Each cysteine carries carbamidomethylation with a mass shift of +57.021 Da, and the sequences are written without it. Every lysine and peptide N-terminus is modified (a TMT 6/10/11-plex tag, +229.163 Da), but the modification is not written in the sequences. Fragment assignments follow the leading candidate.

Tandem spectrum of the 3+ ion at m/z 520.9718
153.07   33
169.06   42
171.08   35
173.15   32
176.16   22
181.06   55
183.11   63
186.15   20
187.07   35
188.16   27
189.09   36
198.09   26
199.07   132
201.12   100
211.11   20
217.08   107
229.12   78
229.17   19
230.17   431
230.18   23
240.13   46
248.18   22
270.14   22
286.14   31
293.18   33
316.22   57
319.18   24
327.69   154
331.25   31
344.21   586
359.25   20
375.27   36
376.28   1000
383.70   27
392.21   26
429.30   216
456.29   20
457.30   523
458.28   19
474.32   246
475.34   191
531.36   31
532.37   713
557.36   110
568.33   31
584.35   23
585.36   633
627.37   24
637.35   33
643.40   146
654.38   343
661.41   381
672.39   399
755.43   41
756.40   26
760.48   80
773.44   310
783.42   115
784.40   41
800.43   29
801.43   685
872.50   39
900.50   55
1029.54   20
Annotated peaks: 376.28 [y1 +K], 475.34 [y2 +V], 532.37 [y3 +G], 661.41 [y4 +E], 760.48 [y5 +V], 344.21 [b1 +N], 457.30 [b2 +L], 585.36 [b3 +Q], 672.39 [b4 +S], 801.43 [b5 +E], 900.50 [b6 +V], 1029.54 [b7 +E], 359.25 [y1-NH3], 643.40 [y4-H2O], 568.33 [b3-NH3], 654.38 [b4-H2O], 783.42 [b5-H2O], 784.40 [b5-NH3], 316.22 [a1], 429.30 [a2], 557.36 [a3], 773.44 [a5], 872.50 [a6], 169.06 [internal EG-H2O], 187.07 [internal EG], 189.09 [internal SE-CO], 199.07 [internal SE-H2O], 201.12 [internal EV-CO], 211.11 [internal EV-H2O], 217.08 [internal SE], 229.12 [internal EV], 286.14 [internal VEG], 230.17 [cleaved tag]
Possible identities: {"NLQSEVEGVK": "very strong, 99%"}
Monoisotopic mass: 1559.8925 Da | Precursor error: +0.7 ppm | Share of listed intensity explained: 86% | Backbone bonds with an ion: 9 of 9 | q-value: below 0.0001 | Protein match: Vesicle-associated membrane protein 8 (VAMP8, Q9BV40) | Species: Homo sapiens | Order not shown by the fragments: none

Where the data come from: The sample originates from Homo sapiens. Sample details: run type: fraction series; material: cells; fraction: 3. The digest was prepared with trypsin. Fragmentation was carried out by HCD, with Q Exactive HF as the instrument.